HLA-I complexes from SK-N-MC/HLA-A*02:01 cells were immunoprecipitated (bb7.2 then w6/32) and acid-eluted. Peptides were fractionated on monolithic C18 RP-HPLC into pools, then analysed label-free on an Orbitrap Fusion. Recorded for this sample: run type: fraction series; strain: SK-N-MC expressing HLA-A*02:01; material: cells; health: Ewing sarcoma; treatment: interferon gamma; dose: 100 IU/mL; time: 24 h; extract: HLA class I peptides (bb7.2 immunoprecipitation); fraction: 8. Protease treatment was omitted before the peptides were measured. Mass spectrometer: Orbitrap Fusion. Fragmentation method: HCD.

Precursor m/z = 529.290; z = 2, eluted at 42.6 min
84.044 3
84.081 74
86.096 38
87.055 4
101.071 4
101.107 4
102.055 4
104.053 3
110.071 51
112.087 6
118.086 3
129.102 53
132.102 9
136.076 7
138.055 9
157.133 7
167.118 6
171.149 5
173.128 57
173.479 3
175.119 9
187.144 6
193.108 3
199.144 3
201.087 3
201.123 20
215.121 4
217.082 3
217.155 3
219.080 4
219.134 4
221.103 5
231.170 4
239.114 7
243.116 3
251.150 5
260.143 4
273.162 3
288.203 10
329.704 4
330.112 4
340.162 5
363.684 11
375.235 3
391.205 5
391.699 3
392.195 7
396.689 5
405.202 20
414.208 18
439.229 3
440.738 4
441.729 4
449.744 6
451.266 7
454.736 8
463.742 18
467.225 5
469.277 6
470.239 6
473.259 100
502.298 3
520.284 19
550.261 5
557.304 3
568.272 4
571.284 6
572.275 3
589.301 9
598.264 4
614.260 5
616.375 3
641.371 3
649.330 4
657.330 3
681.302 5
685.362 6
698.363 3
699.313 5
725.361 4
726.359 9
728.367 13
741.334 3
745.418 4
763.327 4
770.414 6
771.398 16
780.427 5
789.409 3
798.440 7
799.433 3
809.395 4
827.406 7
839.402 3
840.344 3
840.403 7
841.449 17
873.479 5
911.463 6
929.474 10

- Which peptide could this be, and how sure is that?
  {"KMSEIHTVL": "confident, 99%"}

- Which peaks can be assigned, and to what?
  Imm-K-NH3 84.081; Imm-H 110.071; Imm-L/I 86.096; b(7)-H2O++ 405.202; prec-H2O++ 520.284; b(8)++ 463.742; b(7)++ 414.208; b(6)++ 363.684; y(8)+ 929.474; b(6)+ 726.359; b(5)+ 589.301; y(1)+ 132.102; b(8)-H2O++ 454.736; b(7)+ 827.406; y(4)-H2O+ 451.266; y(7)+ 798.440; y(8)-H2O+ 911.463; y(4)+ 469.277; internal-SEIH 467.225; y(7)-H2O+ 780.427; y(2)+ 231.170; Imm-E 102.055; b(2)+ 260.143; b(7)-H2O+ 809.395; a(1)+ 101.107; Imm-M 104.053; a(6)+ 698.363; Imm-E-H2O 84.044; b(5)-NH3+ 572.275; b(2)-NH3+ 243.116